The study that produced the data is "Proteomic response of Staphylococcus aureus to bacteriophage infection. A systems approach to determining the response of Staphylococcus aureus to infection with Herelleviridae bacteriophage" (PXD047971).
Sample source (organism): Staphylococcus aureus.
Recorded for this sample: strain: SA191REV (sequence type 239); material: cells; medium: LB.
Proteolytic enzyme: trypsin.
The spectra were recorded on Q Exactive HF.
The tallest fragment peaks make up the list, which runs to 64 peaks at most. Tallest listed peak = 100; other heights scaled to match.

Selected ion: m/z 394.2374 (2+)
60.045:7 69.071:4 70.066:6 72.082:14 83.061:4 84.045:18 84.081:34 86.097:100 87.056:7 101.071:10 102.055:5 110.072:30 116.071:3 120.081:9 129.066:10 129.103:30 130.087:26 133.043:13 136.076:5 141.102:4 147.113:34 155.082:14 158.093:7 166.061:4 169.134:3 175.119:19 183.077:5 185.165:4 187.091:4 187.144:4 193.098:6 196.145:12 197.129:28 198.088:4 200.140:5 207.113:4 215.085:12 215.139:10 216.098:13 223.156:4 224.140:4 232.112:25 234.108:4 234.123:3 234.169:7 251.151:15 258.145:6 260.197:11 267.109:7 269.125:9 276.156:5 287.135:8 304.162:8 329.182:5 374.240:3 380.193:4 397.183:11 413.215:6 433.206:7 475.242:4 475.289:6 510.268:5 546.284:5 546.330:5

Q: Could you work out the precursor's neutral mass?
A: That works out to 786.460 Da: (m/z − 1.00728) × 2.

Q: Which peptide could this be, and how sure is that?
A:
#1 QASQLLK: probable, 85%
#2 another sequence or form: outside chance, 15%

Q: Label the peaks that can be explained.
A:
* 147.113 = y1
* 260.197 = y2
* 287.135 = b3
* 129.103 = y1-18
* 130.087 = y1-17
* 183.077 = b2-17
* 269.125 = b3-18
* 397.183 = b4-18
* 510.268 = b5-18
* 101.071 = a1
* 329.182 = int(SQL)
* 60.045 = imm S
* 84.045 = imm Q-17
* 84.081 = imm K-17
* 86.097 = imm L/I

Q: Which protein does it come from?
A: Dihydrolipoyl dehydrogenase (lpdA, A0AAW4Y4M0), residues 223 to 229 (not unique: other genes encoding it, 7).

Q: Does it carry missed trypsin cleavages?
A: The peptide contains none.